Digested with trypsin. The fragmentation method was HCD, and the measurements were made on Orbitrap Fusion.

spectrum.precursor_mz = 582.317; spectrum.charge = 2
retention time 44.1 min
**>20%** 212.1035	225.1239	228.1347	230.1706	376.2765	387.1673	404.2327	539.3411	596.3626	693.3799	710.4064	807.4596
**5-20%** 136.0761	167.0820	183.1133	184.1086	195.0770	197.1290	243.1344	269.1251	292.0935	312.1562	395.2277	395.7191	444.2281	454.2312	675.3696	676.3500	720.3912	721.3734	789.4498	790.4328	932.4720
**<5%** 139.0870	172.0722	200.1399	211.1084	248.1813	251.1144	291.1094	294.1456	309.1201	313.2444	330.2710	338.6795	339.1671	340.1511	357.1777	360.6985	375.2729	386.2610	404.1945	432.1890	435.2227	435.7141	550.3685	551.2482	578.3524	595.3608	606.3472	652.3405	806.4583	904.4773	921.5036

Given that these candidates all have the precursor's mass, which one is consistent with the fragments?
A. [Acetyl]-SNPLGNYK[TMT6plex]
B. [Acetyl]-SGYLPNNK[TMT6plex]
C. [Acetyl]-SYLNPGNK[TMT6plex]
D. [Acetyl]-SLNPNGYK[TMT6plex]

Answer: D, [Acetyl]-SLNPNGYK[TMT6plex].

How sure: very strong, 99%
Labelled peaks: 376.2765 [y1 +K[TMT6plex]]; 539.3411 [y2 +Y]; 596.3626 [y3 +G]; 710.4064 [y4 +N]; 807.4596 [y5 +P]; 404.2327 [y5++]; 921.5036 [y6 +N]; 243.1344 [b2 +[Acetyl]-SL]; 357.1777 [b3 +N]; 454.2312 [b4 +P]; 578.3524 [y3-H2O]; 693.3799 [y4-NH3]; 790.4328 [y5-NH3]; 395.7191 [y5-NH3++]; 904.4773 [y6-NH3]; 225.1239 [b2-H2O]; 339.1671 [b3-H2O]; 340.1511 [b3-NH3]; 551.2482 [b5-NH3]; 172.0722 [internal-NG]; 184.1086 [internal-NP-CO]; 200.1399 [internal-LN-CO]; 212.1035 [internal-NP]; 228.1347 [internal-LN]; 269.1251 [internal-PNG]; 432.1890 [internal-PNGY]; 136.0761 [Y immonium]; 230.1706 [whole tag]